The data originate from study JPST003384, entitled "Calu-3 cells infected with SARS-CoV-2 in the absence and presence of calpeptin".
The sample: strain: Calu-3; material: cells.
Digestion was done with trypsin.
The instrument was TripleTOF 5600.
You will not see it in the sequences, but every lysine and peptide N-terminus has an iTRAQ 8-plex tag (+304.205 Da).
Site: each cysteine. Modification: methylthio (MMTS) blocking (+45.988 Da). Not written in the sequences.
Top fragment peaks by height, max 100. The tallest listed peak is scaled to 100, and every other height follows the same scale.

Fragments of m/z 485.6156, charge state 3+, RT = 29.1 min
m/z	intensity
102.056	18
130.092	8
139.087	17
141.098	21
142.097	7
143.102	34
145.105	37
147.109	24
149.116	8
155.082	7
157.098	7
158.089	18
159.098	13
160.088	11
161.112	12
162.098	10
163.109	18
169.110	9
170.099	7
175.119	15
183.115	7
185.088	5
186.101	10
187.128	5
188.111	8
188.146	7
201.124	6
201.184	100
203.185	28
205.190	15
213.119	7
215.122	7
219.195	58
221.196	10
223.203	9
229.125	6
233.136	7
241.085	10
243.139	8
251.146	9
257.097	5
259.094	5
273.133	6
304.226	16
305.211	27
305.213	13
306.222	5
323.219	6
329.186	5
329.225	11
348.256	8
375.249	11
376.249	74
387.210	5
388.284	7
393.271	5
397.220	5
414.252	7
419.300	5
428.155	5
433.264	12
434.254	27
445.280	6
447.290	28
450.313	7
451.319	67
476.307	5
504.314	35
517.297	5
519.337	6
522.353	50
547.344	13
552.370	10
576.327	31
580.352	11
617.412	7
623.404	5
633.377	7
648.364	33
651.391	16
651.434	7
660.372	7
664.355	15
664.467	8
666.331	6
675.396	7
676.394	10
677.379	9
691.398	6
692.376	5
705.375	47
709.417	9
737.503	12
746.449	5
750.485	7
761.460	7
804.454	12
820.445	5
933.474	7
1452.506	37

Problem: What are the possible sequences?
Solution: AAEEVEAK (confidence 99%)

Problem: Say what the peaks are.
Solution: 451.319 y1, 522.353 y2, 651.391 y3, 376.249 b1, 447.290 b2, 576.327 b3, 705.375 b4, 804.454 b5, 933.474 b6, 633.377 y3-H2O, 348.256 a1, 419.300 a2, 677.379 a4, 102.056 immonium E, 305.211 whole tag

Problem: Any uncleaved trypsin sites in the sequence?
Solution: There are none.

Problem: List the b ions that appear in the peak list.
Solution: b1, b2, b3, b4, b5 and b6.

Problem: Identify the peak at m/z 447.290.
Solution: m/z: 447.290 | Ion: b2 | Description: the first 2 residues (AA), charge 1+

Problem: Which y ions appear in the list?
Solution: y1, y2 and y3.